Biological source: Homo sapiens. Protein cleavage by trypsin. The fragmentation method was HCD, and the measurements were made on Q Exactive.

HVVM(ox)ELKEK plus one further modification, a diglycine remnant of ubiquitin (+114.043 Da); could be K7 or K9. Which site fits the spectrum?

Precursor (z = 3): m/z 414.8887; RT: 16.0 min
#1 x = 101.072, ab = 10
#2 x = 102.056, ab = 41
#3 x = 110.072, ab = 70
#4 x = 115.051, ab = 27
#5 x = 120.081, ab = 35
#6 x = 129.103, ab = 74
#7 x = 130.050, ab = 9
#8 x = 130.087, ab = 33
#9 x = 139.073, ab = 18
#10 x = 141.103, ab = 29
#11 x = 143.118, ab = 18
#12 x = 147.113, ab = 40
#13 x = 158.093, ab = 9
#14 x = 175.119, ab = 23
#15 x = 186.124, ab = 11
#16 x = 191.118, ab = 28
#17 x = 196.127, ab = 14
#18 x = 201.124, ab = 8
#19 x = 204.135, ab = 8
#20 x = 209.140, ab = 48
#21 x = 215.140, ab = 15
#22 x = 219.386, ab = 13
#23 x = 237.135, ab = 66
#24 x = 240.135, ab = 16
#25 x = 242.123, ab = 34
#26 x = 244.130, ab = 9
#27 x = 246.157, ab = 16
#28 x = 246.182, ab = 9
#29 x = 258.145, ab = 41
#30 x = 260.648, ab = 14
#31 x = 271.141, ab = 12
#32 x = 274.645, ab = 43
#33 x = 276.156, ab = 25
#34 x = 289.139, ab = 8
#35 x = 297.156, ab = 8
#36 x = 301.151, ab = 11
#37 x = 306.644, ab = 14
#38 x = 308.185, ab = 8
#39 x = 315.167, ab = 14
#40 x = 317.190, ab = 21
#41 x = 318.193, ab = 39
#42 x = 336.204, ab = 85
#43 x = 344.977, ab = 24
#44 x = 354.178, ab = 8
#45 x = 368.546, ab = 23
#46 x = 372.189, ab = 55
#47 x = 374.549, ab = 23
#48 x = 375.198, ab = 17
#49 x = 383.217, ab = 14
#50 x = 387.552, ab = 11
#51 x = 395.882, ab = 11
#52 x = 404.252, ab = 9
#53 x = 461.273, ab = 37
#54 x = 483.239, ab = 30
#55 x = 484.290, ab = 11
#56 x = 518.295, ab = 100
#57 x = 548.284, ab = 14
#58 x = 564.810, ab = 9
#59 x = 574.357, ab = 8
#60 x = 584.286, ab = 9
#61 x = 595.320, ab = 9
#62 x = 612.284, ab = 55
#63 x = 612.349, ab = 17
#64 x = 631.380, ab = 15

So it is K7: HVVM(ox)ELK(gg)EK. y1 at 147.113 and y2 at 276.156: consistent with K7, not with K9.

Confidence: 99%
Fragment annotation: E immonium 102.056 | H immonium 110.072 | y1-H2O 129.103 | y1-NH3 130.087 | y1 147.113 | a2 209.140 | b2 237.135 | b4²⁺ 242.123 | y2-H2O 258.145 | y2 276.156 | b5²⁺ 306.644 | b3-H2O 318.193 | b3 336.204 | b6-H2O²⁺ 354.178 | internal K(gg)E 372.189 | b4 483.239 | y3 518.295 | b5-CH4SO 548.284 | a5 584.286 | b5 612.284 | y4 631.380